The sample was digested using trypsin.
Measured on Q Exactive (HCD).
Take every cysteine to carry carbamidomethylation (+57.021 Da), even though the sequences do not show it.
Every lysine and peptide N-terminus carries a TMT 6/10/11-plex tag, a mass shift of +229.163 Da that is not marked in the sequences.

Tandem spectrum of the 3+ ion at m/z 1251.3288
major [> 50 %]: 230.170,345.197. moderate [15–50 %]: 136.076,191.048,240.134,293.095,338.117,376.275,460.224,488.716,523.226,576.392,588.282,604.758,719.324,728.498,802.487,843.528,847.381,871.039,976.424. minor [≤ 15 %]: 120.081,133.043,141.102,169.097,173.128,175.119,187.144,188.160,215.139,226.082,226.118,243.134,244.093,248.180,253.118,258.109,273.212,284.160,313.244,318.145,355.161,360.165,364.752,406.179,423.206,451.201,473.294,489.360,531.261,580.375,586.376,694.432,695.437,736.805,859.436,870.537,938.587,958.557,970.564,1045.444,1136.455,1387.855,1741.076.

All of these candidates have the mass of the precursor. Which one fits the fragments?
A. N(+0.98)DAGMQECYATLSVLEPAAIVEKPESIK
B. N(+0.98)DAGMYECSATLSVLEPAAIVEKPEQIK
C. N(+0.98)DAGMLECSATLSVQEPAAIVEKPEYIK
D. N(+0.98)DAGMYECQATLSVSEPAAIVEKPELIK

The peptide is N(+0.98)DAGMQECYATLSVLEPAAIVEKPESIK (A).

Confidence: very high, 99%
Assigned peaks: imm(C(cam)) (133.043); imm(Y) (136.076); whole tag (230.170); int PAA (240.134); int DAG (244.093); b1 (345.197); y1 (376.275); b2 (460.224); y2 (489.360); b3 (531.261); y3 (576.392); y6++ (580.375); int VEK (586.376); b4 (588.282); y8++ (694.432); b5 (719.324); y5 (802.487); b6 (847.381); y12++ (870.537); y12++ iso1 (871.039); b7 (976.424); b8 (1136.455); y8 (1387.855)